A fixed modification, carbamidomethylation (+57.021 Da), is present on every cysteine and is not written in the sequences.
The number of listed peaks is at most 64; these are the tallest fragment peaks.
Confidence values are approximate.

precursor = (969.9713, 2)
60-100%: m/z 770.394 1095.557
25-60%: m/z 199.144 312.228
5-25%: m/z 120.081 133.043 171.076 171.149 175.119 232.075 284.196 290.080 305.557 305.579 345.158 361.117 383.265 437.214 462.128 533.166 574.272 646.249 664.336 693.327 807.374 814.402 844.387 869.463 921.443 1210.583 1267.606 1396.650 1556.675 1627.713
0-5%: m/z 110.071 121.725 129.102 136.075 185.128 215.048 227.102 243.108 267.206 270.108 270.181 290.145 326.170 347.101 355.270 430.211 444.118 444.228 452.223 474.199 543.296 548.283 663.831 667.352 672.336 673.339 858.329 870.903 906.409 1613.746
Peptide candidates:
1. VVIACEGDPEVPVHFDR: secure, 99%
Modifications: only the fixed ones | Formula: C85H131N23O27S | Monoisotopic mass: 1937.9305 Da | Explained intensity: 80% | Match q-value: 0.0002 | Observed mass: 1937.928 Da
Peaks accounted for: 110.07 (imm. H), 120.08 (imm. F), 133.04 (imm. C(cam)), 171.15 (a2), 175.12 (y1), 185.13 (int. IA), 199.14 (b2), 227.10 (int. PE), 232.08 (int. AC), 270.11 (int. GDP), 284.20 (int. VIA), 290.08 (int. CE), 290.15 (y2), 312.23 (b3), 326.17 (int. PEV), 345.16 (int. IAC), 347.10 (int. CEG), 355.27 (a4), 361.12 (int. ACE), 383.27 (b4), 437.21 (y3), 444.23 (int. VIAC), 462.13 (int. CEGD), 474.20 (int. IACE), 543.30 (b5), 548.28 (y9(2+)), 574.27 (y4), 672.34 (b6), 673.34 (y5), 770.39 (y6), 844.39 (b8), 869.46 (y7), 870.90 (y15(2+)), 1095.56 (y9), 1210.58 (y10), 1267.61 (y11), 1396.65 (y12), 1556.68 (y13), 1627.71 (y14)

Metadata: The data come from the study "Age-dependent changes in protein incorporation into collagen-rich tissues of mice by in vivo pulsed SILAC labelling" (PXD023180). This one is from Mus musculus. Sample conditions: treatment: pulsed SILAC heavy lysine diet. The enzyme used for digestion was trypsin. Peptides were fragmented with HCD.